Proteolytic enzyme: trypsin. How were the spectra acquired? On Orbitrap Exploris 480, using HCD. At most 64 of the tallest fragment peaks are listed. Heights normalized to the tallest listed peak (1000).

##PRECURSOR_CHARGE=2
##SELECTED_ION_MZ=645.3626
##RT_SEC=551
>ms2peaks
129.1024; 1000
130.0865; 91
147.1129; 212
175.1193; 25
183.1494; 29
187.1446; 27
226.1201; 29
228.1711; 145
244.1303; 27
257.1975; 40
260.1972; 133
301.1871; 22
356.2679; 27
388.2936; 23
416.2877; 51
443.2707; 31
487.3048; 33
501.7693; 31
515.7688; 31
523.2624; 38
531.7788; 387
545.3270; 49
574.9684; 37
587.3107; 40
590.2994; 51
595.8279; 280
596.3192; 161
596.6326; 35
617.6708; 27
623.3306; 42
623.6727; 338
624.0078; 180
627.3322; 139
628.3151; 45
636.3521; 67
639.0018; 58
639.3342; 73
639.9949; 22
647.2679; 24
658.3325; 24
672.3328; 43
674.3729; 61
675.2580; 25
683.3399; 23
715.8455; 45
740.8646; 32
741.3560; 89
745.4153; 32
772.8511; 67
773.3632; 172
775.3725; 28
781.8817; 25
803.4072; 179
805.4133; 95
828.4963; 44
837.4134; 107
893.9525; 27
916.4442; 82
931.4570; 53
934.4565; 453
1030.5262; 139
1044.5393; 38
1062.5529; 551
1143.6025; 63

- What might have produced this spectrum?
  VKKMEEEGVIK - near certain, 99%

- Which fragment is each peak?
  y(1)-H2O at 129.1024, y(1)-NH3 at 130.0865, y(1) at 147.1129, b(2) at 228.1711, int. KK at 257.1975, y(2) at 260.1972, b(3) at 356.2679, y(4) at 416.2877, b(4) at 487.3048, b(9)++ at 515.7688, y(9)-NH3++ at 523.2624, y(9)++ at 531.7788, y(5) at 545.3270, y(10)-NH3++ at 587.3107, y(10)++ at 595.8279, precursor-H2O++ at 636.3521, y(6) at 674.3729, y(8)-H2O at 916.4442, b(8) at 931.4570, y(8) at 934.4565, b(9) at 1030.5262, y(9)-H2O at 1044.5393, y(9) at 1062.5529, b(10) at 1143.6025

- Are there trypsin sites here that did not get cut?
  2; cleavage was missed after K2 and K3.

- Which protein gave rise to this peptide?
  Lrp-Like Transcriptional regulatory proteins, AsnC family (MMP1137, Q6LY54, Methanococcus maripaludis), residues 38 to 48.

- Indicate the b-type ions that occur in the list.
  b2, b3, b4, b8, b9 and b10.

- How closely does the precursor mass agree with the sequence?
  With a calculated m/z of 645.3603, the error comes to +3.5 ppm.